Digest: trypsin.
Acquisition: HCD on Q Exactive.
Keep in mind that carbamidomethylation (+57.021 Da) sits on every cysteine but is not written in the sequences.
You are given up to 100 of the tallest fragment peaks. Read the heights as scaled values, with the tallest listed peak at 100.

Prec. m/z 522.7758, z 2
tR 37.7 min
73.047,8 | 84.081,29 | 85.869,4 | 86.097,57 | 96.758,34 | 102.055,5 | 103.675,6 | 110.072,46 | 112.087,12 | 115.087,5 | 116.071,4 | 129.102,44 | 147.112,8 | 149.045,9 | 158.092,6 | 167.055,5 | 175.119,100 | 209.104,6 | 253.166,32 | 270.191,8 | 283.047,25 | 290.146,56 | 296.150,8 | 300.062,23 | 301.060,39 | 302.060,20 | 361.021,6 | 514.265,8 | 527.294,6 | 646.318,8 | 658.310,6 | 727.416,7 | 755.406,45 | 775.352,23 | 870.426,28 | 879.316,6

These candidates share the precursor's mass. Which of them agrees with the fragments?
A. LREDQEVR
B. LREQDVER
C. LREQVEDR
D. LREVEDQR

Chosen: C (LREQVEDR).

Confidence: 98%
Fragment ions: [(175.12, "y(1)"), (86.10, "imm(L/I)"), (290.15, "y(2)"), (755.41, "b(6)"), (253.17, "b(2)-NH3"), (870.43, "b(7)"), (775.35, "y(6)"), (112.09, "imm(R-NH3)"), (514.27, "p-NH3²⁺"), (270.19, "b(2)"), (646.32, "y(5)"), (158.09, "y(1)-NH3"), (527.29, "b(4)"), (102.06, "imm(E)")]